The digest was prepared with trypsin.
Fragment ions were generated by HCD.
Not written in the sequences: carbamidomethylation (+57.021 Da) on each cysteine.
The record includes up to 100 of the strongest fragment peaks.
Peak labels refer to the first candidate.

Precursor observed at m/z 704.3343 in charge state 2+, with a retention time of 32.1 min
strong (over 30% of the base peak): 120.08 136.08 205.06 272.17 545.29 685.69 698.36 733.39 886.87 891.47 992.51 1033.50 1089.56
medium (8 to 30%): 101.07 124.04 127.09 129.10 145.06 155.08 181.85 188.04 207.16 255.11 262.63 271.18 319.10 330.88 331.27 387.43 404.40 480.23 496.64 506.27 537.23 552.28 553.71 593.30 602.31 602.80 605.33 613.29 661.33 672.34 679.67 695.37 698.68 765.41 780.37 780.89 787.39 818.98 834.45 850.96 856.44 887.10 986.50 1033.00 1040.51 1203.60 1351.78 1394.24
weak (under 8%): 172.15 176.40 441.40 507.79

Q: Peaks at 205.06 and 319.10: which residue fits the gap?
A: The gap is 114.04, which matches asparagine (N), residue mass 114.04.

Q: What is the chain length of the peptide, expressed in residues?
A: Peptide length = 14 residues.

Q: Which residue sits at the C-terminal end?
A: Arginine, R.

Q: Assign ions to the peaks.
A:
y2 272.17
y4 506.27
y5 605.33
y7 733.39
y8 834.45
y9 891.47
y10 992.51
y11 1089.56
y11^2+ 545.29
y12 1203.60
y12^2+ 602.31
b2 205.06
b3 319.10
y12-18^2+ 593.30
b3-64 255.11
p-64^2+ 672.34
imm F 120.08

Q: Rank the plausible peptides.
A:
  GM[Oxidation]NPTGTGAVSFPR: 0.99

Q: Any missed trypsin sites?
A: Zero.

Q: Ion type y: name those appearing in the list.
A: y2, y4, y5, y7, y8, y9, y10, y11 and y12.